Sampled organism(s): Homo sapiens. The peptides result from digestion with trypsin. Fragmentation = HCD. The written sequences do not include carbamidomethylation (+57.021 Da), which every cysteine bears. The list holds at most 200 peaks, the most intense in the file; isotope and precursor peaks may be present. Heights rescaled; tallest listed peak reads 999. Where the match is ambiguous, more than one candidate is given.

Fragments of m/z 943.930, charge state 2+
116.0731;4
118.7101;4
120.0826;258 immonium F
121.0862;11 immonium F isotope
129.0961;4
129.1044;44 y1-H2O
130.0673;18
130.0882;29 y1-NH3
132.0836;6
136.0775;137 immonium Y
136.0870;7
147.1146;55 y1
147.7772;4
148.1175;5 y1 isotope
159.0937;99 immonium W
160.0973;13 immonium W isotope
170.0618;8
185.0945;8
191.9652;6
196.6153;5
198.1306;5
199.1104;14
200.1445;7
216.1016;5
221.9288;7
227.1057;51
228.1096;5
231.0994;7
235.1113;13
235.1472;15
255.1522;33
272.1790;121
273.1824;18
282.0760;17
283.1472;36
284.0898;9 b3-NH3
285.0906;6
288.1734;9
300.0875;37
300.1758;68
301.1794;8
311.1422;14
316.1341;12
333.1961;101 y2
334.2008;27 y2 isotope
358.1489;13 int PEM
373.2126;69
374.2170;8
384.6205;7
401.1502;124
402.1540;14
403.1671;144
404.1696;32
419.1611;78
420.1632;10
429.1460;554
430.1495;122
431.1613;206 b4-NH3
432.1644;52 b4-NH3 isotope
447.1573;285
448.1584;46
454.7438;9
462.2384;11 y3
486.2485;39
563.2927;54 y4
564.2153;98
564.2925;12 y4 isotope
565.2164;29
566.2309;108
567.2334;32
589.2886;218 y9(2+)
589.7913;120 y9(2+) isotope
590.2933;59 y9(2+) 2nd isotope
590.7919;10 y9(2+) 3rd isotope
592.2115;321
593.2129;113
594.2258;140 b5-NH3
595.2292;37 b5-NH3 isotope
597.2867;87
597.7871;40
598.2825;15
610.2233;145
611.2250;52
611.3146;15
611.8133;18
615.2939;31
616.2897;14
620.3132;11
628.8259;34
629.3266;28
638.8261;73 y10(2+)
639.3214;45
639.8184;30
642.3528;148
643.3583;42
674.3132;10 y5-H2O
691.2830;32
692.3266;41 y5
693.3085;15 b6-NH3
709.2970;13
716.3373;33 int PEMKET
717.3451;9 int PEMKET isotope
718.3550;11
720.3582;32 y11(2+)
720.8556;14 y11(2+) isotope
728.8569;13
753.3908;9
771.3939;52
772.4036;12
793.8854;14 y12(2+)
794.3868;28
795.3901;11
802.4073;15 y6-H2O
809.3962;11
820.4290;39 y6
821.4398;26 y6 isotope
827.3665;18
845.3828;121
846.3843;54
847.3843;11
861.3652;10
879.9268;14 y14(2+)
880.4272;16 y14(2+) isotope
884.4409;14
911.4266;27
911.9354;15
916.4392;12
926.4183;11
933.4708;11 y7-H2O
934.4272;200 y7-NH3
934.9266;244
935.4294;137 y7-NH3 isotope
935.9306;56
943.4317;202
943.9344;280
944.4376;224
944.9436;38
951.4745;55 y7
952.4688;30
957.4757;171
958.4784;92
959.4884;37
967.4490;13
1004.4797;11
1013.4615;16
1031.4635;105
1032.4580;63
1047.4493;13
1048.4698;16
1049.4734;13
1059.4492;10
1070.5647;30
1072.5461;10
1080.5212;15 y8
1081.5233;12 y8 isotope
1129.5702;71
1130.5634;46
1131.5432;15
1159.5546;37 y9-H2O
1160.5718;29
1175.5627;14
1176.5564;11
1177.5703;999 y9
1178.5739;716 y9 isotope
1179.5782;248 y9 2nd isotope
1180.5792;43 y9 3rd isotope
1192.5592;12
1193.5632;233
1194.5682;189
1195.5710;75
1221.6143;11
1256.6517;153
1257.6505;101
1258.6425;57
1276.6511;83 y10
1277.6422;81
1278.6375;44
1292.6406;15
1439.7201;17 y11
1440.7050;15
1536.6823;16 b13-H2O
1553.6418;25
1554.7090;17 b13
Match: QGDFYVPEMKETEWK
Match confidence: 90%
Molecular formula: C86H123N19O27S | Explained intensity: 40% | From protein: Testis-expressed protein 264 (TEX264, Q9Y6I9) | Precursor neutral mass: 1885.845 Da